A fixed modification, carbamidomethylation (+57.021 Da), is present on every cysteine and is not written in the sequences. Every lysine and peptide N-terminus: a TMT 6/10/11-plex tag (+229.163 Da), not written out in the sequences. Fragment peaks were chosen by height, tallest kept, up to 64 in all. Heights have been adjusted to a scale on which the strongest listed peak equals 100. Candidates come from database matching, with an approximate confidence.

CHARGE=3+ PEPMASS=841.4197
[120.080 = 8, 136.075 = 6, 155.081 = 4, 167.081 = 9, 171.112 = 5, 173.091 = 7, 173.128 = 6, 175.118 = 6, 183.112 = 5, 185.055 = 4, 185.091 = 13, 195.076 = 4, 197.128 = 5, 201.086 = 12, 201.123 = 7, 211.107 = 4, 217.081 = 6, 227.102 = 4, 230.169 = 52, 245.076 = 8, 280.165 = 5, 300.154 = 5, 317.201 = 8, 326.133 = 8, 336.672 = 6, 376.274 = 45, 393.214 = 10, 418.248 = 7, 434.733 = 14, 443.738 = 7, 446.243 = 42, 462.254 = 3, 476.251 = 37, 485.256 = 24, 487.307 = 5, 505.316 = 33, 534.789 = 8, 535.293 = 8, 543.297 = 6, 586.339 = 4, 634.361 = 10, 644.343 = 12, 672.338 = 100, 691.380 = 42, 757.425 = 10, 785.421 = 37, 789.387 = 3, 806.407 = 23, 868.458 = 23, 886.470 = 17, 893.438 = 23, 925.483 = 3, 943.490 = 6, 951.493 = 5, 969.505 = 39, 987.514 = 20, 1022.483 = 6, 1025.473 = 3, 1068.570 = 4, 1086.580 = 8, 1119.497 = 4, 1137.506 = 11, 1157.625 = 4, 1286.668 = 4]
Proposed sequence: SEPELTTVAEVDESN(+0.98)GEEK (high)
PTMs: deamidation on N15 | Monoisotopic mass: 2521.2325 Da | Matched intensity: 76% | Bond coverage: 18 of 18 | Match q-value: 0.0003 | Protein match: Pleckstrin homology domain-containing family A member 5 (PLEKHA5, Q9HAU0) | Position in protein: 809-827 | Taxon: Homo sapiens
Ion assignments: internal VA = 171.112, internal AE-CO = 173.091, internal TV-CO = 173.128, internal TV-H2O = 183.112, internal AE = 201.086, internal TV = 201.123, internal ES = 217.081, internal EP = 227.102, whole tag = 230.169, internal DE = 245.076, internal VAE = 300.154, b1 = 317.201, y1 = 376.274, a2 = 418.248, b2 = 446.243, y2-H2O = 487.307, y2 = 505.316, b3 = 543.297, y3 = 634.361, a4 = 644.343, b4 = 672.338, y4 = 691.380, a5 = 757.425, b5 = 785.421, y5-NH3 = 789.387, y5 = 806.407, b6-H2O = 868.458, b6 = 886.470, y6 = 893.438, b7-H2O = 969.505, b7 = 987.514, y7 = 1022.483, b8-H2O = 1068.570, b8 = 1086.580, y8-H2O = 1119.497, y8 = 1137.506, b9 = 1157.625, b10 = 1286.668

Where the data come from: Biological source: Homo sapiens. The sample: strain: HuCCT1; material: biliary tract cancer cells; extract: whole proteome. Proteolysis was carried out with trypsin. Instrument used: Q Exactive.